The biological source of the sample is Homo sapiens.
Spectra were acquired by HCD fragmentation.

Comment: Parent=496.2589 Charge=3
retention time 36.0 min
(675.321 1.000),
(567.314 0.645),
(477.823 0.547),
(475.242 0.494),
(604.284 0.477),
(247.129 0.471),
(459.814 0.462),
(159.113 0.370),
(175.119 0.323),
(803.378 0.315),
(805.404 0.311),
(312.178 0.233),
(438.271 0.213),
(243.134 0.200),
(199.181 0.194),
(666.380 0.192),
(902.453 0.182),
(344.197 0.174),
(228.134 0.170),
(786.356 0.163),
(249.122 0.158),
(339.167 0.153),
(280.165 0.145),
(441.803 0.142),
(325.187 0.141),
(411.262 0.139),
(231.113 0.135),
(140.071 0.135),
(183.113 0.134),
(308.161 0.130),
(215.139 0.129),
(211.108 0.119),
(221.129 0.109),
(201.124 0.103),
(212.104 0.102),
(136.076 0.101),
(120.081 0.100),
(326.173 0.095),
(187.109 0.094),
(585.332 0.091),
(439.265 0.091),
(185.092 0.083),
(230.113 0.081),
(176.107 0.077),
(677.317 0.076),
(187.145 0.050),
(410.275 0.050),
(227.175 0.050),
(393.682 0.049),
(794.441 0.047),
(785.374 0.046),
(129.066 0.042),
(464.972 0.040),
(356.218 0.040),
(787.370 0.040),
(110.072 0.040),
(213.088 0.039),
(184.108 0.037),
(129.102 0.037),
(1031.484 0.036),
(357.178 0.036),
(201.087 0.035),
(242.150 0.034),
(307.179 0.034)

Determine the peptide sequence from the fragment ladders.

Precursor: m/z 496.2589; charge: 3+; neutral mass: 1485.755 Da.

With water plus a proton (19.018) as the starting point, the y ladder from the C-terminus reads:
y1 175.119: +156.101 = R
y2 312.178: +137.059 = H
y3 475.242: +163.064 = Y
y4 604.284: +129.042 = E
y5 675.321: +71.037 = A
y6 803.378: +128.057 = Q
y7 902.453: +99.075 = V
y8 1031.484: +129.031 = E
Going from the last y ion to the whole peptide (MH+): 455.28 = a gap (residues unknown)

Reading, N- to C-terminus: [455.28]EVQAEYHR (unresolved stretches are given as masses).

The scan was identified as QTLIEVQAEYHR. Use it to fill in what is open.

455.28: QTLI, 455.274 by calculation
Calculated mass 1485.758 Da; observed 1485.755 Da.

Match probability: 99%
Peaks accounted for:
ion	m/z
y1	175.12
y2	312.18
y3	475.24
y4	604.28
y5	675.32
y6	803.38
y7	902.45
y8	1031.48
b2	230.11
y6-H2O	785.37
y6-NH3	786.36
y6-NH3++	393.68
b2-H2O	212.10
b2-NH3	213.09
b3-H2O	325.19
b3-NH3	326.17
b4-H2O	438.27
b5-H2O	567.31
b6-H2O	666.38
b7-H2O	794.44
int TL-CO	187.15
int LI-CO	199.18
int AE	201.09
int TL	215.14
int LI	227.18
int VQ	228.13
int IE	243.13
int EVQ-H2O	339.17
int LIE	356.22
int EVQ	357.18
immonium H	110.07
immonium Y	136.08